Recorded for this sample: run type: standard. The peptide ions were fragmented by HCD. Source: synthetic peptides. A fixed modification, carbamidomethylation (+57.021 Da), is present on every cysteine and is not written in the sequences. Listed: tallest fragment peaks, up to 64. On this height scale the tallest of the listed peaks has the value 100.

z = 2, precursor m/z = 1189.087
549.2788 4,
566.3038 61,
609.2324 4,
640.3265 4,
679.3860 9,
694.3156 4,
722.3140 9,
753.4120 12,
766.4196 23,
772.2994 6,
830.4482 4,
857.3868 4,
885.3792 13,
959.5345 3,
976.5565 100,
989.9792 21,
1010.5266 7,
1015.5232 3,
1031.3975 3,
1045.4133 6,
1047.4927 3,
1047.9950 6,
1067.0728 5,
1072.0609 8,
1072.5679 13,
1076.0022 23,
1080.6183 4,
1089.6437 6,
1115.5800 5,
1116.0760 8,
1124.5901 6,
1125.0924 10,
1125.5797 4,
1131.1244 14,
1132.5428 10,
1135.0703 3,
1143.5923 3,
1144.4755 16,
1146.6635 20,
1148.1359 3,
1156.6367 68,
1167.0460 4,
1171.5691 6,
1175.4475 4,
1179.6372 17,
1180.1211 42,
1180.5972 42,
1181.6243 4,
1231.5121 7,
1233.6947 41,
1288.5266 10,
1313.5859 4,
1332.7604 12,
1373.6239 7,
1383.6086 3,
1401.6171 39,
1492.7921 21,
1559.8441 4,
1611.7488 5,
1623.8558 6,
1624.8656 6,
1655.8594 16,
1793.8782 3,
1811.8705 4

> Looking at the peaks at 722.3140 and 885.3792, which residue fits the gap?
The spacing comes out at 163.0652. That corresponds to tyrosine (Y), residue mass 163.0633.

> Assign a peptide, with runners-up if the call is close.
1. ILGDCYYCVSGLPISLPNHAK 0.99

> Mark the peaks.
566.3038 y5; 679.3860 y6; 766.4196 y7; 976.5565 y9; 1089.6437 y10; 1146.6635 y11; 1233.6947 y12; 1332.7604 y13; 1492.7921 y14; 1655.8594 y15; 989.9792 y17^2+; 1047.4927 y18^2+; 1076.0022 y19^2+; 1132.5428 y20^2+; 722.3140 b6; 885.3792 b7; 1045.4133 b8; 1144.4755 b9; 1231.5121 b10; 1288.5266 b11; 1401.6171 b12; 1611.7488 b14; 1811.8705 b16; 549.2788 y5-NH3; 959.5345 y9-NH3; 1383.6086 b12-H2O; 857.3868 a7; 1373.6239 a12; 1047.9950 y18^2+ isotope

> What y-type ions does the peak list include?
y5, y6, y7, y9, y10, y11, y12, y13, y14, y15, y17, y18, y19 and y20.

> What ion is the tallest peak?
What appears at m/z 976.5565 is y9, namely the last 9 residues (PISLPNHAK), charge 1+.

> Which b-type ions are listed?
b6, b7, b8, b9, b10, b11, b12, b14 and b16.

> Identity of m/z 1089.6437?
At m/z 1089.6437 the ion is y10, which denotes the last 10 residues (LPISLPNHAK), charge 1+.